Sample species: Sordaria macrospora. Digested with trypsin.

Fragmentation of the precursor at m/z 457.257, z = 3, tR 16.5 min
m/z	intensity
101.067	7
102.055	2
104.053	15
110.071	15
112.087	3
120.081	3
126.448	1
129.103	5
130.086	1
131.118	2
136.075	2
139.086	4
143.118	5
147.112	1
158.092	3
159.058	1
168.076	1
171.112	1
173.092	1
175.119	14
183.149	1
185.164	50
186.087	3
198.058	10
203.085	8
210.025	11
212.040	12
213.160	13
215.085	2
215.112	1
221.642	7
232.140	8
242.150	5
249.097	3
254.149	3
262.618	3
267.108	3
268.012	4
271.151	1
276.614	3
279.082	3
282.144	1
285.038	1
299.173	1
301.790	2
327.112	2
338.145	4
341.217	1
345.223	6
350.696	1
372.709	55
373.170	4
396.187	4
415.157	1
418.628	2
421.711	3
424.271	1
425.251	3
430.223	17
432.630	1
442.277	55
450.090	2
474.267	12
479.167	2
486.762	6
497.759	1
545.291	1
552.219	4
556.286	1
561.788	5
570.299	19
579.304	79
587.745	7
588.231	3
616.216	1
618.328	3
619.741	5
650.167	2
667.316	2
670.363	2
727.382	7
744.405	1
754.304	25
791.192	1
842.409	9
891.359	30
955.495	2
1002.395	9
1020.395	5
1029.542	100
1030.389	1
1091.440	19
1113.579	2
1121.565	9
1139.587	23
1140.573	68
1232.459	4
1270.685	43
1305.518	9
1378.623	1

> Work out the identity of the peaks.
immonium R-NH3	112.087
int(GI-CO)	143.118
y1-NH3	158.092
int(GI)	171.112
y1	175.119
a2	185.164
int(QG)	186.087
b2	213.160
int(LQ)	242.150
int(GGR)	271.151
int(LQG)	299.173
b3	341.217
y7(2+)	372.709
y8-NH3(2+)	421.711
y8(2+)	430.223
y4	474.267
y9(2+)	486.762
y11-H2O(2+)	570.299
y11(2+)	579.304
y6-NH3	670.363
y7-NH3	727.382
y7	744.405
y8-NH3	842.409
y9-NH3	955.495
y10	1029.542
y11-H2O	1139.587
y11-NH3	1140.573
y12	1270.685

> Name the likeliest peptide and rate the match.
#1 VLQGIDGGRPTTR - 0.99